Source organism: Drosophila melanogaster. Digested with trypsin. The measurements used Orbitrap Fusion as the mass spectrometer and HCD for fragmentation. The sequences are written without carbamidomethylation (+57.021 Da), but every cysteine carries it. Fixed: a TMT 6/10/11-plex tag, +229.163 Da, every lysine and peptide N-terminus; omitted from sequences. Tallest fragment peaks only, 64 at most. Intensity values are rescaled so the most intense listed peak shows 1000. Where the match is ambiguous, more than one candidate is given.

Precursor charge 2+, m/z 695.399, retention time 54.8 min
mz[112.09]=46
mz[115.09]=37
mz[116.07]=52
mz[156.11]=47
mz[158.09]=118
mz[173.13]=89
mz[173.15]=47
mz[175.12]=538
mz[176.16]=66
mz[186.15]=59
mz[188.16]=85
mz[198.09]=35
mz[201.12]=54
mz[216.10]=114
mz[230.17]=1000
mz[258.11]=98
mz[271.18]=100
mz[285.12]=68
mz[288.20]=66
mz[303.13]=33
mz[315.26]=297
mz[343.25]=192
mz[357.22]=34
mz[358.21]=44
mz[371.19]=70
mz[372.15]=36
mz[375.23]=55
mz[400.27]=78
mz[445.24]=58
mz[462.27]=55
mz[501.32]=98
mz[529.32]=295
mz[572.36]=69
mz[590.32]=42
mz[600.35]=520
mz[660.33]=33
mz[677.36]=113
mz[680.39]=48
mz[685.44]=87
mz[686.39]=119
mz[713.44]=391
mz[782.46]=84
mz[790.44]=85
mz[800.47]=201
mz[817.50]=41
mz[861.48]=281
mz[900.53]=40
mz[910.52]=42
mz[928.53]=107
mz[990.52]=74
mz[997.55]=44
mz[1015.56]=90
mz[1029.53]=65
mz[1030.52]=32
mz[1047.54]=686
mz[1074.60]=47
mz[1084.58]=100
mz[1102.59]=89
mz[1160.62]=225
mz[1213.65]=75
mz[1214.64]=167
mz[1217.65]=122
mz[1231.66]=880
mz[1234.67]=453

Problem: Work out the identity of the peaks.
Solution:
112.09 imm R-NH3
158.09 y1-NH3
173.13 internal IS-CO
175.12 y1
198.09 internal SQ-H2O
201.12 internal IS
216.10 internal SQ
230.17 whole tag
258.11 internal GEA
271.18 y2-NH3
285.12 internal SQS-H2O
288.20 y2
303.13 internal SQS
315.26 a1
343.25 b1
357.22 y3-H2O
358.21 y3-NH3
371.19 internal GEAI
375.23 y3
400.27 b2
445.24 y4-NH3
462.27 y4
501.32 a3
529.32 b3
572.36 a4
590.32 y5
600.35 b4
660.33 y6-NH3
677.36 y6
685.44 a5
686.39 parent-H2O++
713.44 b5
782.46 b6-H2O
790.44 y7
800.47 b6
861.48 y8
900.53 a7
910.52 b7-H2O
928.53 b7
990.52 y9
997.55 b8-H2O
1015.56 b8
1029.53 y10-H2O
1030.52 y10-NH3
1047.54 y10
1074.60 a9
1084.58 b9-H2O
1102.59 b9

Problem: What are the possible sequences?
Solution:
#1 IGEAISQSSIR, 99%

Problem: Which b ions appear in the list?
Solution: b1, b2, b3, b4, b5, b6, b7, b8 and b9.

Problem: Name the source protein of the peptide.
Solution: Titin (sls, Q9I7U4), residues 832 to 842.